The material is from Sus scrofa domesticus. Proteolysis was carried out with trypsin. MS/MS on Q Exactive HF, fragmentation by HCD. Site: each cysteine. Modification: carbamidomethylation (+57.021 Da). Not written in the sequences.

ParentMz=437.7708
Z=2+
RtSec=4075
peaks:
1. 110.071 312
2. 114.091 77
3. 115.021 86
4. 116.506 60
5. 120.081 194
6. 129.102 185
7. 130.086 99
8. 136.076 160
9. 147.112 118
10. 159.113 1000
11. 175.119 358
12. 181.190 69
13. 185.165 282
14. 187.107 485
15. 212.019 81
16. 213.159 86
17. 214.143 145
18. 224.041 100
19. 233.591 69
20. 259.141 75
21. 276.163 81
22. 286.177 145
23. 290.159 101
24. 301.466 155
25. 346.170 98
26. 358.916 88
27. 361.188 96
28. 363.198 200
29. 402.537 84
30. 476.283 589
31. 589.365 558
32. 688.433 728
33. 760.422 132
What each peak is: 159.11 a(2) | 175.12 y(1) | 185.17 VL-CO internal | 187.11 b(2) | 213.16 VL internal | 259.14 y(2)-NH3 | 276.16 y(2) | 286.18 b(3) | 346.17 y(3)-NH3 | 363.20 y(3) | 476.28 y(4) | 589.37 y(5) | 688.43 y(6)
Putative IDs:
1. SVVLLSTR: very strong
Intensity explained: 66%
Cleavages seen: 6 of 7
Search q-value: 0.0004